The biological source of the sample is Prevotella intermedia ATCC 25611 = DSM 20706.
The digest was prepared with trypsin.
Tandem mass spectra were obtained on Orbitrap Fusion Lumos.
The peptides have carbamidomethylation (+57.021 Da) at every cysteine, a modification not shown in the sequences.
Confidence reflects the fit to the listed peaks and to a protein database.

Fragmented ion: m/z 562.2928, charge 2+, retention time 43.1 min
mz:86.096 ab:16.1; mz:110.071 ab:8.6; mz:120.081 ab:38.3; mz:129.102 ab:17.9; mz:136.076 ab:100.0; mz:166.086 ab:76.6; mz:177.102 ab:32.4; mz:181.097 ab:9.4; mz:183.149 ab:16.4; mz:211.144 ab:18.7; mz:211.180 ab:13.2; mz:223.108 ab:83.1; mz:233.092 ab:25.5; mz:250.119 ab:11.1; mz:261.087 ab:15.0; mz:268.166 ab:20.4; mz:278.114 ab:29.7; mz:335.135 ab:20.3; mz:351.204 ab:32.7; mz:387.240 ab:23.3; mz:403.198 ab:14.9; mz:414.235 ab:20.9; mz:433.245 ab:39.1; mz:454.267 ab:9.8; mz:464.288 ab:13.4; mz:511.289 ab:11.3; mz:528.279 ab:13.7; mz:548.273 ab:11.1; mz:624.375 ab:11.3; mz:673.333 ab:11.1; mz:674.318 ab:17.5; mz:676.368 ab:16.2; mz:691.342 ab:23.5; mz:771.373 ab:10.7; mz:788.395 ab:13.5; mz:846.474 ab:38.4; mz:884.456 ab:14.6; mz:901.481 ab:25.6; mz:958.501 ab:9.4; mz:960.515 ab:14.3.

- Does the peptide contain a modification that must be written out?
  No, none.

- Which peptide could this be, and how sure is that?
  YNGLKDPLGF
Confidence: high, 99%
Also possible: none

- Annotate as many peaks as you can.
  immonium L/I (86.10), immonium F (120.08), immonium Y (136.08), y1+ (166.09), PL-CO internal (183.15), PL internal (211.14), y2+ (223.11), a2+ (250.12), b2-NH3+ (261.09), PLG internal (268.17), b2+ (278.11), b3+ (335.14), GLKD internal (414.24), y4+ (433.25), LKDP internal (454.27), y5+ (548.27), b6-H2O+ (673.33), b6-NH3+ (674.32), y6+ (676.37), b6+ (691.34), b7-NH3+ (771.37), b7+ (788.40), y8+ (846.47), b8-NH3+ (884.46), b8+ (901.48), b9+ (958.50), y9+ (960.52)

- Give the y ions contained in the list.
  y1, y2, y4, y5, y6, y8 and y9.